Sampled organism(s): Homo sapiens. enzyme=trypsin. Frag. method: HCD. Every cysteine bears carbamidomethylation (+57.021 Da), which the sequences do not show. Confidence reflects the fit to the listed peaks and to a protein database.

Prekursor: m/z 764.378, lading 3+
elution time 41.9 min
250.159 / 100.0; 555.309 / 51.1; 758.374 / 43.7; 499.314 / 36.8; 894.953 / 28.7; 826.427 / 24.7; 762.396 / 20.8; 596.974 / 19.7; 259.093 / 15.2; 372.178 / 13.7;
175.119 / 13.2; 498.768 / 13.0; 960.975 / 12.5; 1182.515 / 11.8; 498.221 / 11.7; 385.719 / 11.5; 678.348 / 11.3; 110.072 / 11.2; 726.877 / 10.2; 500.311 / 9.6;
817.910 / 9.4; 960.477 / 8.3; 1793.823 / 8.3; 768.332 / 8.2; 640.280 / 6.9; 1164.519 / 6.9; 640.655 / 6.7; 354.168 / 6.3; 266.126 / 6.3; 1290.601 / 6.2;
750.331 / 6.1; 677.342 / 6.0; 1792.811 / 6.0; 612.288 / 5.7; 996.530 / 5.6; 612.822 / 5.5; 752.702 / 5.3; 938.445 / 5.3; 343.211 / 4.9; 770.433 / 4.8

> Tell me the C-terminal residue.
Arginine, written R.

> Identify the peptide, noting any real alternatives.
EQ[+0.9840]LMHQAVEDLPEGVDPARR
Assignment confidence: firm, 99%

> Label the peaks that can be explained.
250.159 y4++
555.309 y10++
758.374 p-H2O+++
499.314 y4
894.953 y16++
826.427 y15++
762.396 y14++
259.093 b2
372.178 b3
175.119 y1
498.768 y9++
960.975 y17++ M+1
1182.515 b10
498.221 int(PEGVD)
385.719 y7++
678.348 y18+++
110.072 immonium H
726.877 y13++
817.910 y15-NH3++
960.477 y17++
1793.823 b16 M+1
768.332 b6
640.280 b5
640.655 y17+++
354.168 b3-H2O
266.126 int(HQ)
750.331 b6-H2O
677.342 y12++
1792.811 b16
612.288 a5
996.530 y9
612.822 y11++
938.445 b8
770.433 y7